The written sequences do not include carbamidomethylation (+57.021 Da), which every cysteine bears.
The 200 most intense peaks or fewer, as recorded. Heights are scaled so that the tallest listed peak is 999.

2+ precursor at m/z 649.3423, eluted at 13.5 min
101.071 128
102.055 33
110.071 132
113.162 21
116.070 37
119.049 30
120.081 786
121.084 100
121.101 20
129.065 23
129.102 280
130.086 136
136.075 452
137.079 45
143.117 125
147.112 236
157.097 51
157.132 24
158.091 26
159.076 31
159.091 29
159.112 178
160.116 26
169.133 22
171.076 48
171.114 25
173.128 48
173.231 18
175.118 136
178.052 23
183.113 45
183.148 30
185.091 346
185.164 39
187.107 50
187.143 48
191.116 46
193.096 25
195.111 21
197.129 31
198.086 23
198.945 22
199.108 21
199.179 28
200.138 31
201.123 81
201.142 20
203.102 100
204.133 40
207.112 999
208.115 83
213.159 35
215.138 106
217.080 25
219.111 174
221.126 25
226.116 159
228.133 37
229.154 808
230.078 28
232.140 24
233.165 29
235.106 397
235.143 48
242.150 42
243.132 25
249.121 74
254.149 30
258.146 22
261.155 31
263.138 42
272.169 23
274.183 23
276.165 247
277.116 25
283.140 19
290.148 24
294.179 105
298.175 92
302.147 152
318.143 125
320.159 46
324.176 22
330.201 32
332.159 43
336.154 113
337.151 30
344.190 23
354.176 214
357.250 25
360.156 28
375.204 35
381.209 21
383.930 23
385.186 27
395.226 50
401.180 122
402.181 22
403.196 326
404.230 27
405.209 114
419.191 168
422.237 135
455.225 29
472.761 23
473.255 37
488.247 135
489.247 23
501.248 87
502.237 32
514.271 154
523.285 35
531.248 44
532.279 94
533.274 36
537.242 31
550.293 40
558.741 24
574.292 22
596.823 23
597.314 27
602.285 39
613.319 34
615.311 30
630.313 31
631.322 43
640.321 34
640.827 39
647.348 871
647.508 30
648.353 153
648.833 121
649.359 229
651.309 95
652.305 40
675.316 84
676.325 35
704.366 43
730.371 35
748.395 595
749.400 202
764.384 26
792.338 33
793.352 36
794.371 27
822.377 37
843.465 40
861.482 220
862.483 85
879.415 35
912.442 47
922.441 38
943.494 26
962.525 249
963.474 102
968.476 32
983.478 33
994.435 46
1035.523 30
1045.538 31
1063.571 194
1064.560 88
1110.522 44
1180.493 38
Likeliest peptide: SFTTLTPQQFK
Estimated probability: 99%
Modifications: none; Calculated monoisotopic mass: 1296.6714 Da; Share of listed intensity explained: 48%; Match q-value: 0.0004; From protein: Talin-A (talA, P0CE95); Species: Dictyostelium discoideum; Residues the ladder does not order: S1-F2, L5-T6, P7-Q8
Matched peaks: 101.071 is imm. Q, 120.081 is imm. F, 121.084 is imm. F M+1, 129.102 is y1-H2O, 130.086 is y1-NH3, 147.112 is y1, 171.114 is TP-CO internal, 185.091 is TT-H2O internal, 187.143 is TL-CO internal, 197.129 is TL-H2O internal, 199.108 is TP internal, 203.102 is TT internal, 207.112 is a2, 208.115 is a2 M+1, 215.138 is TL internal, 221.126 is FT-CO internal, 226.116 is PQ internal, 235.106 is b2, 249.121 is FT internal, 294.179 is y2, 318.143 is b3-H2O, 324.176 is y5^2+, 336.154 is b3, 354.176 is PQQ internal, 404.230 is y3-H2O, 405.209 is y3-NH3, 419.191 is b4-H2O, 422.237 is y3, 455.225 is TPQQ internal, 472.761 is y8-H2O^2+, 473.255 is y8-NH3^2+, 523.285 is y9-H2O^2+, 532.279 is b5-H2O, 533.274 is y4-NH3, 596.823 is y10-H2O^2+, 597.314 is y10-NH3^2+, 640.827 is parent-NH3^2+, 647.348 is y5, 648.353 is y5 M+1, 730.371 is b7-H2O, 843.465 is y7-H2O, 861.482 is y7, 862.483 is y7 M+1, 962.525 is y8, 1063.571 is y9

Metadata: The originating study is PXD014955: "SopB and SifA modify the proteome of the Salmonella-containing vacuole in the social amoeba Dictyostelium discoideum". Species in the dataset: Dictyostelium discoideum and Salmonella enterica subsp. enterica serovar Typhimurium str. 14028S. The sample: fraction: gel slice 3. The proteins underwent trypsin digestion. Tandem mass spectra were obtained on Q Exactive by means of HCD fragmentation.